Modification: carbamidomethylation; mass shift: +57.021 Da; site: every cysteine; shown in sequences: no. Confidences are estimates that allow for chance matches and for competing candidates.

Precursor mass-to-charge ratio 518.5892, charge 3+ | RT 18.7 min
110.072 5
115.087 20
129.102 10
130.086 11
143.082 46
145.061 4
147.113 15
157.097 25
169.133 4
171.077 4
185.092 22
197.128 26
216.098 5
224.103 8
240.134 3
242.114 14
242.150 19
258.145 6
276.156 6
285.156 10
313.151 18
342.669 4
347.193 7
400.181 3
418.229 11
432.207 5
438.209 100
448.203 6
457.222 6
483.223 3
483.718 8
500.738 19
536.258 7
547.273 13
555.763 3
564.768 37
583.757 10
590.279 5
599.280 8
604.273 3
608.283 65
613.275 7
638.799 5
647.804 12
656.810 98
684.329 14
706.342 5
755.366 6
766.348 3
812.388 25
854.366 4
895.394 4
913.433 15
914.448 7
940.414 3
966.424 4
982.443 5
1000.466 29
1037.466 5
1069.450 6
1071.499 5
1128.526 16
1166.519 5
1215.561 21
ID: AAVPSGASTGAHEAAEK 0.99
PTMs: none; Elemental formula: C64H104N20O25; Error: -1.5 ppm; Share of listed intensity explained: 87%; Residues whose order the peaks leave open: none
Peak assignments: 438.209 -> y14^3+, 656.810 -> y14^2+, 608.283 -> y13^2+, 143.082 -> b2, 564.768 -> y12^2+, 1000.466 -> y10, 197.128 -> internal VP, 157.097 -> internal PS-28, 812.388 -> y8, 185.092 -> internal PS, 1215.561 -> y13, 115.087 -> a2, 500.738 -> y10^2+, 242.150 -> b3, 313.151 -> internal PSGA, 1128.526 -> y12, 913.433 -> y9, 147.113 -> y1, 242.114 -> internal PSG, 684.329 -> y6, 547.273 -> y5, 647.804 -> y14-18^2+, 418.229 -> y4, 130.086 -> y1-17, 129.102 -> y1-18, 599.280 -> y13-18^2+, 224.103 -> internal PSG-18, 347.193 -> y3, 536.258 -> y11^2+, 276.156 -> y2, 258.145 -> y2-18, 755.366 -> y7, 457.222 -> y9^2+, 1071.499 -> y11, 216.098 -> internal SGA, 110.072 -> immonium H, 706.342 -> y15^2+, 342.669 -> y6^2+, 145.061 -> internal SG, 169.133 -> internal VP-28, 400.181 -> internal PSGAS, 555.763 -> y12-18^2+

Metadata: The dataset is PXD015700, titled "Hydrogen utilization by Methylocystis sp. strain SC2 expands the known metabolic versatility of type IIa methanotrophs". In terms of species, the sample is from Methylocystis hydrogenophila. Experimental condition: strain: SC2; material: cells. Peptides were produced with trypsin as the protease. Acquisition was done on Q Exactive.